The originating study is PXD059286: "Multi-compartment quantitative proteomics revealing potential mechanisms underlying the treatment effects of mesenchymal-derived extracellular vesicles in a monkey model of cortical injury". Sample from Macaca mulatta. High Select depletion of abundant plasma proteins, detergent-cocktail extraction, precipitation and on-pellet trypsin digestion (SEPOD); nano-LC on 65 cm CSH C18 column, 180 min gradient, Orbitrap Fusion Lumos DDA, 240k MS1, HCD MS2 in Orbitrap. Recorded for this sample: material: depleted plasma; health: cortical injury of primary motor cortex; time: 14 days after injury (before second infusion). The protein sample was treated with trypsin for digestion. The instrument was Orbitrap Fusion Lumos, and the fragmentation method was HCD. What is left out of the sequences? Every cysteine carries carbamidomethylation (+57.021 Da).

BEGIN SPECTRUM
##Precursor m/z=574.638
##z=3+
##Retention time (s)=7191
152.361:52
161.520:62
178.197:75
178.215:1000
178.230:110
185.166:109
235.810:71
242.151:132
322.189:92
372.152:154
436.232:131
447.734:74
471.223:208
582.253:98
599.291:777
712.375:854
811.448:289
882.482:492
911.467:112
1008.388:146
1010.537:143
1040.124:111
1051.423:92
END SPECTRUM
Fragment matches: int(QI) 242.151, y(2) 322.189, b(3) 372.152, y(3) 436.232, b(4) 471.223, b(5)-NH3 582.253, y(4) 599.291, b(6) 712.375, y(6) 811.448, y(7) 882.482, b(8) 911.467, b(9) 1010.537
Leading candidate: NEQVQIQAVLYNFR
Probability correct: 99%
Other contenders: -
PTMs: none; Chemical formula: C77H120N22O23; Explained intensity: 65%; Residues the ladder does not order: N1-Q3, Q5-I6, F13-R14